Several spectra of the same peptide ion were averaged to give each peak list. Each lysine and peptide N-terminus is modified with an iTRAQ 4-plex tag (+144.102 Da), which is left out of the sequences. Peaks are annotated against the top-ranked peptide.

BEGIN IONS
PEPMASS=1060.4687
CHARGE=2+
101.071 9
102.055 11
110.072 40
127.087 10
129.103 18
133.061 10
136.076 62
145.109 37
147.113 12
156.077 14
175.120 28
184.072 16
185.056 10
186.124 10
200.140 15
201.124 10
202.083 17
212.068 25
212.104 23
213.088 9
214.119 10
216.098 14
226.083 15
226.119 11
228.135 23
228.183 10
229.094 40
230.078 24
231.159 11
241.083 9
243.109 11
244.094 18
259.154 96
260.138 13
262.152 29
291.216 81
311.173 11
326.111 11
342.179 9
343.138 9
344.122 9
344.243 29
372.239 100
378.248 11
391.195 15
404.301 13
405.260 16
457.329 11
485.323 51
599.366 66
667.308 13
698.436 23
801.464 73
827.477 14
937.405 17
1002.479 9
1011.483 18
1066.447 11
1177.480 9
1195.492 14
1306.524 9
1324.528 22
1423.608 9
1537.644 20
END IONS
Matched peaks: immonium E = 102.055; whole tag = 145.109; y(1) = 175.120; internal NS-H2O = 184.072; internal NV-CO = 186.124; internal IN-CO = 200.140; internal NS = 202.083; internal NV = 214.119; internal EN-CO = 216.098; internal EN-H2O = 226.083; internal IN = 228.135; a(1) = 231.159; internal EN = 244.094; b(1) = 259.154; y(2) = 262.152; a(2) = 344.243; b(2) = 372.239; y(3) = 391.195; a(3) = 457.329; b(3) = 485.323; b(4) = 599.366; y(5) = 667.308; b(5) = 698.436; b(6) = 827.477; y(8)-H3PO4 = 937.405; prec-H3PO4 2+ = 1011.483; y(9)-H3PO4 = 1066.447; y(10)-H3PO4 = 1195.492; y(11)-H3PO4 = 1324.528; y(12)-H3PO4 = 1423.608; y(13)-H3PO4 = 1537.644
Plausible peptides:
1) NIINVEEENSS[Phospho]FEESR: fair
2) NIINVEEENS[Phospho]SFEESR: speculative

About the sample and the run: Source species: Plasmodium falciparum. The peptide ions were fragmented by HCD.